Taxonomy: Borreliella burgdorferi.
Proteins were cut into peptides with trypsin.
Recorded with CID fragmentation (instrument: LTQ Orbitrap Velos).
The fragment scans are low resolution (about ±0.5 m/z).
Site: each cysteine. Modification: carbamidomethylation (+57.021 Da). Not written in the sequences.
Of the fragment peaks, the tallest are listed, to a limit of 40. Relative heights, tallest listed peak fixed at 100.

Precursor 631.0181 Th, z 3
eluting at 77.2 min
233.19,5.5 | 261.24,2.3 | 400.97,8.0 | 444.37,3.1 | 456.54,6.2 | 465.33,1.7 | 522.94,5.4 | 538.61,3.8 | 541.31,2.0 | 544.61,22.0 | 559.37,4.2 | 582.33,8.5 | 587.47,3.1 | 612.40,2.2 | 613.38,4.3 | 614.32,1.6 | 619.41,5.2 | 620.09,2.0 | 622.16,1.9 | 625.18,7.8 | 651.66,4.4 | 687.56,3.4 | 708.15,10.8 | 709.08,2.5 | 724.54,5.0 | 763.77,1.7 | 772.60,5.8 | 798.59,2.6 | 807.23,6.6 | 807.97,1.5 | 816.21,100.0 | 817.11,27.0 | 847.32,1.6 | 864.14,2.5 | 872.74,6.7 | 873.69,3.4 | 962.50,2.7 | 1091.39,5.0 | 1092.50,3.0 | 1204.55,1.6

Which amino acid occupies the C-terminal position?
K = lysine.

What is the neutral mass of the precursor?
Multiplying (m/z − 1.00728) by 3 gives a neutral mass of 1890.032 Da.

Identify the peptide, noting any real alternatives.
FLSELKEDEIKDLLAK 0.99

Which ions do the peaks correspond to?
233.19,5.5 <a2> | 261.24,2.3 <b2> | 400.97,8.0 <y7^2> | 444.37,3.1 <y4> | 456.54,6.2 <?> | 465.33,1.7 <?> | 522.94,5.4 <y9^2> | 538.61,3.8 <?> | 541.31,2.0 <?> | 544.61,22.0 <y14^3> | 559.37,4.2 <y5> | 582.33,8.5 <y15^3 or b15^3> | 587.47,3.1 <y10^2> | 612.40,2.2 <?> | 613.38,4.3 <?> | 614.32,1.6 <?> | 619.41,5.2 <?> | 620.09,2.0 <?> | 622.16,1.9 <?> | 625.18,7.8 <precursor-H2O^3> | 651.66,4.4 <y11^2> | 687.56,3.4 <y6> | 708.15,10.8 <y12^2> | 709.08,2.5 <?> | 724.54,5.0 <b12^2> | 763.77,1.7 <?> | 772.60,5.8 <?> | 798.59,2.6 <?> | 807.23,6.6 <?> | 807.97,1.5 <?> | 816.21,100.0 <y14^2> | 817.11,27.0 <?> | 847.32,1.6 <?> | 864.14,2.5 <?> | 872.74,6.7 <y15^2> | 873.69,3.4 <?> | 962.50,2.7 <b8> | 1091.39,5.0 <b9> | 1092.50,3.0 <b9 13C> | 1204.55,1.6 <b10>

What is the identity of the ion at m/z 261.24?
m/z 261.24 is labelled b2, which refers to the first 2 residues (FL), charge 1+.